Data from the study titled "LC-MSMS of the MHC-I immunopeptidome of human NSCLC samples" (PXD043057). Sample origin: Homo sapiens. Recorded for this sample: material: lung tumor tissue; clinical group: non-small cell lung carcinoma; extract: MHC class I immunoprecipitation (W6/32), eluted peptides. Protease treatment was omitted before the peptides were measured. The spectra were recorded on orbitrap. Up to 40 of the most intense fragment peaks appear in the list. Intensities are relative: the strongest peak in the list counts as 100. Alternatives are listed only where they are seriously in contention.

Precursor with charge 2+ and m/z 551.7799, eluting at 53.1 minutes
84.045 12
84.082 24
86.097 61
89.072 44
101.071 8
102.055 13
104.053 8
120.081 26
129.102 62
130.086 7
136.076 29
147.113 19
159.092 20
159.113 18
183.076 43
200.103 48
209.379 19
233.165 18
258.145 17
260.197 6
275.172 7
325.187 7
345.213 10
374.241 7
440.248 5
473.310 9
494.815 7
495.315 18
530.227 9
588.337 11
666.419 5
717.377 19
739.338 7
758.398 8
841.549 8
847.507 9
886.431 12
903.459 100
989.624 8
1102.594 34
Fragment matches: [(147.113, "y1 +K"), (275.172, "y2 +Q"), (374.241, "y3 +V"), (473.310, "y4 +V"), (588.337, "y5 +D"), (717.377, "y6 +E"), (903.459, "y7 +W"), (200.103, "b2 +AQ"), (129.102, "y1-H2O"), (130.086, "y1-NH3"), (258.145, "y2-NH3"), (886.431, "y7-NH3"), (183.076, "b2-NH3"), (530.227, "int WEDV"), (84.045, "Imm-E-H2O"), (84.082, "Imm-K-NH3"), (101.071, "Imm-Q"), (102.055, "Imm-E"), (159.092, "Imm-W")]
First choice: AQWEDVVQK
ID confidence: secure, 99%
Modifications: none
Formula: C49H75N13O16
Precursor mass error: -0.2 ppm
Intensity explained: 56%
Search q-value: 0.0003
Order taken from the database: A1-Q2